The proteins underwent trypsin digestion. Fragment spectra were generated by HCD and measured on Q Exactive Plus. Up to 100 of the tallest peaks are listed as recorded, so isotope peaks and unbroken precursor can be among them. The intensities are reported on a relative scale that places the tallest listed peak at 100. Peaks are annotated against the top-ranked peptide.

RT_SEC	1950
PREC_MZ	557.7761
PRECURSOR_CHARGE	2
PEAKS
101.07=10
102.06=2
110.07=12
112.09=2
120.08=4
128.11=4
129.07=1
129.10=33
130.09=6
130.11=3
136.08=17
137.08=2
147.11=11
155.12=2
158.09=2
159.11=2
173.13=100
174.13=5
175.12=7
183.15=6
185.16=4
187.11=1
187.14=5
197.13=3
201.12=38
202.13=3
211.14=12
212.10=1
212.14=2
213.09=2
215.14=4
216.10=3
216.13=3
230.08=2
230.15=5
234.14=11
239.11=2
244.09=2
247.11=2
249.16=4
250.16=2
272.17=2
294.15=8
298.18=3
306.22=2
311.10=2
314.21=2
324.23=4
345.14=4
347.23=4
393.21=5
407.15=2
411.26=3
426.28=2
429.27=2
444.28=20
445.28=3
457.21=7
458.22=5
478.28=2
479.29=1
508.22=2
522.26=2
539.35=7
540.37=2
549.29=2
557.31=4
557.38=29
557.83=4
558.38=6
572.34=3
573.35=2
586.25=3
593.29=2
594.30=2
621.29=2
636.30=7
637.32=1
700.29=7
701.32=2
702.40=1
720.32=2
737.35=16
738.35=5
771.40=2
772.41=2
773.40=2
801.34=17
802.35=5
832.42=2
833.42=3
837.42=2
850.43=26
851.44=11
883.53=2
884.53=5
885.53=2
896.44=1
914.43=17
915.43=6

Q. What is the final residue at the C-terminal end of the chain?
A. It is lysine (K).

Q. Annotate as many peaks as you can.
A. 147.11 y_1 +K; 294.15 y_2 +M(ox); 457.21 y_3 +Y; 586.25 y_4 +E; 700.29 y_5 +N; 801.34 y_6 +T; 914.43 y_7 +I; 201.12 b_2 +TV; 314.21 b_3 +I; 129.10 y_1-H2O; 130.09 y_1-NH3; 230.15 y_2-CH4SO; 393.21 y_3-CH4SO; 522.26 y_4-CH4SO; 636.30 y_5-CH4SO; 737.35 y_6-CH4SO; 850.43 y_7-CH4SO; 173.13 a_2; 187.14 internal IT-CO; 197.13 internal IT-H2O; 215.14 internal IT; 216.10 internal TN; 244.09 internal NE; 311.10 internal YM(ox); 345.14 internal TNE; 407.15 internal NEY; 458.22 internal ITNE; 102.06 imm. E; 136.08 imm. Y; 130.11 y_1-H2O isotope; 137.08 imm. Y isotope; 174.13 a_2 isotope; 202.13 b_2 isotope; 738.35 y_6-CH4SO isotope; 802.35 y_6 isotope; 851.44 y_7-CH4SO isotope; 915.43 y_7 isotope

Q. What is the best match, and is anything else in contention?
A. TVITNEYM(ox)K (0.99)

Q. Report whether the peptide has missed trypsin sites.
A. Missed cleavages: none.

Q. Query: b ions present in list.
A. b2 and b3.